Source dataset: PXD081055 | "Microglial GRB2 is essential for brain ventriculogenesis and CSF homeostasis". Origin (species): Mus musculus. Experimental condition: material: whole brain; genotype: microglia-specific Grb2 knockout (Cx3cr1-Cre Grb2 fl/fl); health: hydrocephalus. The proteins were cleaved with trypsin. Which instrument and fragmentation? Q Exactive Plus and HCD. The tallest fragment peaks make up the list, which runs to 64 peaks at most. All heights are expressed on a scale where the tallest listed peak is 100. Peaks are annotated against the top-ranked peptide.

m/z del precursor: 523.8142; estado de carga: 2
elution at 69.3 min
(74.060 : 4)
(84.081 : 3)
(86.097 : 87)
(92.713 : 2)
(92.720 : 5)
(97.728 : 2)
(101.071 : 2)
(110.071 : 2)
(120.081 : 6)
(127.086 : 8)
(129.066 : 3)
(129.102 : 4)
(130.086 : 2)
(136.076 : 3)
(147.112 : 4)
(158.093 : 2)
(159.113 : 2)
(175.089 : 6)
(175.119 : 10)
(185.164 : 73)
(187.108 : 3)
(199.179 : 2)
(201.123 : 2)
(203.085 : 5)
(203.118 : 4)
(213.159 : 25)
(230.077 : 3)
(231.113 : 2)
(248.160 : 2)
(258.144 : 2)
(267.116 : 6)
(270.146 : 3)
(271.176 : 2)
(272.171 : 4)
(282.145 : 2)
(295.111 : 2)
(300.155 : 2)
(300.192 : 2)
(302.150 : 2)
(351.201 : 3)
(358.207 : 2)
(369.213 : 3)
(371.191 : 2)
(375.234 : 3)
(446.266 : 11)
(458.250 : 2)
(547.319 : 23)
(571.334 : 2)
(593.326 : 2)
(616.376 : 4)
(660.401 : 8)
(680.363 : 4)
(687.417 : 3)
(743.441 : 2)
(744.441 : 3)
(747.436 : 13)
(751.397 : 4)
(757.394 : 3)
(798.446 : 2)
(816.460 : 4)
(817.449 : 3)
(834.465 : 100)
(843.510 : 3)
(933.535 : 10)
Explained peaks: 834.465 -> y8 | 86.097 -> imm. L/I | 185.164 -> a2 | 213.159 -> b2 | 547.319 -> y5 | 747.436 -> y7 | 933.535 -> y9 | 175.119 -> y1 | 660.401 -> y6 | 816.460 -> y8-H2O | 74.060 -> imm. T | 369.213 -> b4-H2O | 375.234 -> y3 | 187.108 -> internal-VS | 159.113 -> internal-VS-CO | 300.192 -> b3 | 158.093 -> y1-NH3 | 271.176 -> y2-NH3 | 358.207 -> y3-NH3 | 201.123 -> internal-SI
Top hit: IVSSITASLR (prob. 99%)
PTMs: none
Molecular formula: C45H83N13O15
Calculated monoisotopic mass: 1045.6132 Da
Precursor mass error: +0.7 ppm
Share of listed intensity explained: 72%
Cleavages seen: 7 of 9
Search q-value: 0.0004
Neutral mass: 1045.614 Da
Peptide ends: one end was not made by the enzyme
Order taken from the database: T6-A7, S8-L9